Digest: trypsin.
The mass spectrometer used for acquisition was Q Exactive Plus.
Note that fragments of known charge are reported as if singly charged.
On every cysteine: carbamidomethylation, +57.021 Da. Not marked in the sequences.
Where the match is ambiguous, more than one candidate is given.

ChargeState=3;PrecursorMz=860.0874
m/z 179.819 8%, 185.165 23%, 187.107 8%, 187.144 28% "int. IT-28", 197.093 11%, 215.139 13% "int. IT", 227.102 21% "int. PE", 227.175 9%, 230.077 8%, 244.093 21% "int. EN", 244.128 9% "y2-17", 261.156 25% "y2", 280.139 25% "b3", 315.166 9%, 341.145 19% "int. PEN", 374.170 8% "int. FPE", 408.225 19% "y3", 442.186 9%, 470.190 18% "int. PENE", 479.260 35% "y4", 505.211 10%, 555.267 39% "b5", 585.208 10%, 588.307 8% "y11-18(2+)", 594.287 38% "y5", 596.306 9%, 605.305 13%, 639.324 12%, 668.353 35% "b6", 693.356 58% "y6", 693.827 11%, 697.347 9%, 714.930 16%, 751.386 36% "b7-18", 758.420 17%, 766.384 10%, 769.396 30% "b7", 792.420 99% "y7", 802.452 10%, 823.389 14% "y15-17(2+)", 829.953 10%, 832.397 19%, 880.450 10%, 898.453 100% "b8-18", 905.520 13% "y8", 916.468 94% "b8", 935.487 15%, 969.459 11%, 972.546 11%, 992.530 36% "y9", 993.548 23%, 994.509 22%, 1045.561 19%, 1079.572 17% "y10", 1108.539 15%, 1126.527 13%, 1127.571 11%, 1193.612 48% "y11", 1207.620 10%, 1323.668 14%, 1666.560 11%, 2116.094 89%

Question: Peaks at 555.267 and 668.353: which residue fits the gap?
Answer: With a residue mass of 113.084, leucine or isoleucine (L/I) matches the gap of 113.086.

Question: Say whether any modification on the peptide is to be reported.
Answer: No reportable modification.

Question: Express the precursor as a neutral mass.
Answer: 2577.240 Da, the result of (m/z minus 1.00728) times 3.

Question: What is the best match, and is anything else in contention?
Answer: AAHFQITFPENENSSIVVDAFNK (confidence 99%)

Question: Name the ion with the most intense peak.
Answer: Peak at m/z 898.453, assigned b8-18: the first 8 residues (AAHFQITF), charge 1+ after loss of water.

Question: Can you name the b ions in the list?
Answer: b3, b5, b6, b7 and b8.

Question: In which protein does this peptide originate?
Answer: Glycoside hydrolase family 92 (Fjoh_2715, A5FGD4), residues 149 to 171.